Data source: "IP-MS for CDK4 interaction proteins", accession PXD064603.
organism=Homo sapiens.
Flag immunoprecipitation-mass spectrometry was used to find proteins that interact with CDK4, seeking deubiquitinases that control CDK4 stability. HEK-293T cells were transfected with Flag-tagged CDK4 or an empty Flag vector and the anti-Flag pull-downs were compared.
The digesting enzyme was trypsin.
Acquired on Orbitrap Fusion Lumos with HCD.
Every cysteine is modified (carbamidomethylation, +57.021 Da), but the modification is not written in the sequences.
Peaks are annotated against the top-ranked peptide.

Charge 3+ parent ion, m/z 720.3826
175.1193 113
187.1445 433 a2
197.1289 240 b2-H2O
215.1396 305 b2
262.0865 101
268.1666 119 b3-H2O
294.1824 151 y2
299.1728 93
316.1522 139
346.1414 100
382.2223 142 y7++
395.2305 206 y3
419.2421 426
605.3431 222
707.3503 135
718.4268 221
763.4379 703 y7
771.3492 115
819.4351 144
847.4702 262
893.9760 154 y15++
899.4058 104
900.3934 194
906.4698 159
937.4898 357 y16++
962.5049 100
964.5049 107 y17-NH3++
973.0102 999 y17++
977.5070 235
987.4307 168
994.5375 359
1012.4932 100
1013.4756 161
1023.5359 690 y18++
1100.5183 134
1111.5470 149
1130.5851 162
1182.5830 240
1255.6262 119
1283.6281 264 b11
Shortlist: {"ITASYEDRVTFLPTGITFK": "high, 90%"}
PTMs: none
Elemental formula: C100H155N23O30
Monoisotopic mass: 2158.1310 Da
Error: -2.3 ppm
Explained intensity: 52%
Protein match: Junctional adhesion molecule A (F11R, Q9Y624)
Protein positions: 79-97
Taxon: Homo sapiens
Observed mass: 2158.126 Da
Order not fixed by the main ion series: Y5-F11, P13-I16, F18-K19